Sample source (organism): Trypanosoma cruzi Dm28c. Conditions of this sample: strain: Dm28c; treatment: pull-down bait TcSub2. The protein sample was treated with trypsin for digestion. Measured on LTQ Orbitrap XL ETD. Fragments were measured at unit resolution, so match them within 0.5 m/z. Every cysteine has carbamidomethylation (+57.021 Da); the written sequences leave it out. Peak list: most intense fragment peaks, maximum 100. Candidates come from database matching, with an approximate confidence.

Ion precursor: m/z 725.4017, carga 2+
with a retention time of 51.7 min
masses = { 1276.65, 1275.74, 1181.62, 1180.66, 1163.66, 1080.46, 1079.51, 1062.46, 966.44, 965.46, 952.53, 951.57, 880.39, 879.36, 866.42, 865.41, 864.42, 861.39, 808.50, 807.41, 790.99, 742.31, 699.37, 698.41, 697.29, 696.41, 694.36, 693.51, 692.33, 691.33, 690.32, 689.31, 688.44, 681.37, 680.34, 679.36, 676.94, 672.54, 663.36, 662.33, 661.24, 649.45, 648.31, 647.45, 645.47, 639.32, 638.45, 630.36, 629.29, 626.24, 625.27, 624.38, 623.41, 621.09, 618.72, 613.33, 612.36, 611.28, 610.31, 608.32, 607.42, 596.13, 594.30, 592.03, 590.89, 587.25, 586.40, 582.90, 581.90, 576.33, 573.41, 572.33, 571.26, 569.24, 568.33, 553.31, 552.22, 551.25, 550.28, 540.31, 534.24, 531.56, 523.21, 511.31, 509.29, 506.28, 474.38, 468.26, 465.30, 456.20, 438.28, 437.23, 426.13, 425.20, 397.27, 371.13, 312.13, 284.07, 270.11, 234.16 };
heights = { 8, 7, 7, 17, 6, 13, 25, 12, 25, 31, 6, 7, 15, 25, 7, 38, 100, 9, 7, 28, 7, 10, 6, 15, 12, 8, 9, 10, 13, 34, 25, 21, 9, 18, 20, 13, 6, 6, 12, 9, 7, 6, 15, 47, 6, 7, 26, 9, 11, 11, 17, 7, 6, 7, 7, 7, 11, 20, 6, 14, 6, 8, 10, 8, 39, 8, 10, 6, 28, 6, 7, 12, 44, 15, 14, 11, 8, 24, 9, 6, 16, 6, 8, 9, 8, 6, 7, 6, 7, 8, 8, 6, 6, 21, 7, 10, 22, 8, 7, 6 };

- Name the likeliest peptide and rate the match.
  1) GVLTNTGVPWLHR (confidence 0.99)

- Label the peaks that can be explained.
  b3: 270.11
y2: 312.13
b4: 371.13
y3: 425.20
y3 iso1: 426.13
b5-NH3: 468.26
y9++: 540.31
b6-H2O: 568.33
b6-NH3: 569.24
b6: 586.40
y10++: 590.89
y4-NH3: 594.30
y4: 611.28
b7-H2O: 625.27
b12++ or y11-H2O++: 638.45
y11++: 647.45
y5-H2O: 690.32
y5-NH3: 691.33
y5-NH3 iso1: 692.33
b8: 742.31
y6: 807.41
y6 iso1: 808.50
y7: 864.42
y7 iso1: 865.41
y8: 965.46
y9-NH3: 1062.46
y9: 1079.51
y9 iso1: 1080.46
y10: 1180.66
y10 iso1: 1181.62
y11-NH3: 1276.65

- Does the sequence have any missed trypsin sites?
  Zero.

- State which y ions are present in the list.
  y2, y3, y4, y6, y7, y8, y9, y10 and y11.

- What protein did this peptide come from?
  Importin N-terminal domain-containing protein (TCDM_07317, V5BAA2), residues 104 to 116.